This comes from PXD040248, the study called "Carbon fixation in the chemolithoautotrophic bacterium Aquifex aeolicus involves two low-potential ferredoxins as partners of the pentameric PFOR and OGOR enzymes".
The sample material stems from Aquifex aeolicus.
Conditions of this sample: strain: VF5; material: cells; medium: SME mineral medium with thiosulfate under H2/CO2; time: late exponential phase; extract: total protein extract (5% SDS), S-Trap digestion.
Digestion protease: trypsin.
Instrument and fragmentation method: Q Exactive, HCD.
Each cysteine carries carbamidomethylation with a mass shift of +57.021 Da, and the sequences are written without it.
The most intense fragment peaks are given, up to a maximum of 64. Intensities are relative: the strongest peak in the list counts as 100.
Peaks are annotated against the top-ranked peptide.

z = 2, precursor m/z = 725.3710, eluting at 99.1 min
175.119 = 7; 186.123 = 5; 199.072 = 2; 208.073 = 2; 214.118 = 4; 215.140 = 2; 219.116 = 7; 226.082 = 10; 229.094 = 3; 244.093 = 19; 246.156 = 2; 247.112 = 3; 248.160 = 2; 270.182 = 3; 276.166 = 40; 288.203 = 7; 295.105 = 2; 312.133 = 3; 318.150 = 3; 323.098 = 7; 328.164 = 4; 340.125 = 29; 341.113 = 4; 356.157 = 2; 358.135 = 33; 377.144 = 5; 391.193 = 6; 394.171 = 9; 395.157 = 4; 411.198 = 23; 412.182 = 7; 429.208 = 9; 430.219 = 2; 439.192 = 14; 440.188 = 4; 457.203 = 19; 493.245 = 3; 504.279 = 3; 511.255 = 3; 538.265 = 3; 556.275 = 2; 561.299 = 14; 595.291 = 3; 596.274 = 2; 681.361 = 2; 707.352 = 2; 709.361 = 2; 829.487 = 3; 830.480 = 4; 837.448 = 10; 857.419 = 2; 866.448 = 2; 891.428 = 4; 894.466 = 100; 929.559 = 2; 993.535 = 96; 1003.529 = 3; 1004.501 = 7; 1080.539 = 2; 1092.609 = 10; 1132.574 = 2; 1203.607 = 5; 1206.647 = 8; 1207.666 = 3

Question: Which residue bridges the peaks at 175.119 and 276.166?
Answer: With a residue mass of 101.048, threonine (T) matches the gap of 101.047.

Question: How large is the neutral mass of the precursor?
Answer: 1448.727 Da, calculated as (m/z − 1.00728) × 2.

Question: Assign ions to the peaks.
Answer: 175.12 [y1 +R], 276.17 [y2 +T], 391.19 [y3 +D], 504.28 [y4 +I], 561.30 [y5 +G], 837.45 [y7 +IY], 894.47 [y8 +G], 993.54 [y9 +V], 1092.61 [y10 +V], 1206.65 [y11 +N], 244.09 [b2 +EN], 358.14 [b3 +N], 457.20 [b4 +V], 556.28 [b5 +V], 226.08 [b2-H2O], 340.13 [b3-H2O], 341.11 [b3-NH3], 439.19 [b4-H2O], 538.27 [b5-H2O], 429.21 [a4], 186.12 [int. NV-CO], 214.12 [int. NV], 229.09 [int. NN], 270.18 [int. VGI], 328.16 [int. NNV]

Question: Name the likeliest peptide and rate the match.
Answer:
#1 ENNVVGIYGIDTR (99%)

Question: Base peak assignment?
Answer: For m/z 894.466, the assignment is y8: the last 8 residues (GIYGIDTR), charge 1+.

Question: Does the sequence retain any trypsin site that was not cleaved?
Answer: Count: 0.

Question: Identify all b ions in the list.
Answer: b2, b3, b4 and b5.